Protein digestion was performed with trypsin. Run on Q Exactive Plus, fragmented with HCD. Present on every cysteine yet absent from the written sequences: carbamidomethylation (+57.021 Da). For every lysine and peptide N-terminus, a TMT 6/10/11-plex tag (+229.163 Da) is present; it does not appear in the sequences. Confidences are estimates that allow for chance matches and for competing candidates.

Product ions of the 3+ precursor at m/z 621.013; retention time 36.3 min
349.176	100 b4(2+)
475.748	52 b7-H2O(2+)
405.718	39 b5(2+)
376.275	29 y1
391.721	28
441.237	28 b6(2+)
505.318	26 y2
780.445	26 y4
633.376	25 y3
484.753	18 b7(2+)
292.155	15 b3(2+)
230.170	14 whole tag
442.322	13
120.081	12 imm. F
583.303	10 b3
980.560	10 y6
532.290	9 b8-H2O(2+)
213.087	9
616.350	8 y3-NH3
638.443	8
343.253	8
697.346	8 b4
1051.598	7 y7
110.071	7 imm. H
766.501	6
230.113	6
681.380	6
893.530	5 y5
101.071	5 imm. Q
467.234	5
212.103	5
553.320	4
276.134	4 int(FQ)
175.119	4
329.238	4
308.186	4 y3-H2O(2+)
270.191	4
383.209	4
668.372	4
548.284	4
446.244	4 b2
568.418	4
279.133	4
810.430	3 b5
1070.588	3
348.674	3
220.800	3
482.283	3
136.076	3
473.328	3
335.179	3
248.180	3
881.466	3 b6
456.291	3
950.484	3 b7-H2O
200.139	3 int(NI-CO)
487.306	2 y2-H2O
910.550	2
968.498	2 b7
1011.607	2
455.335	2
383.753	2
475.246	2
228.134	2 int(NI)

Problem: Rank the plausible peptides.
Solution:
- SEHNIASLFQEK (confidence 0.99)

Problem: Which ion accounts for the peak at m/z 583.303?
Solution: m/z 583.303 is identified as b3, representing the first 3 residues (SEH), charge 1+.

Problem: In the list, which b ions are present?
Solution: b2, b3, b4, b5, b6 and b7.

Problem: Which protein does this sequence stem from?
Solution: Polysaccharide chain length determinant protein, PEP-CTERM locus subfamily (E8L03_01685, A0ABX6NAU2), residues 220 to 231; it is shared, with other genes numbering 1.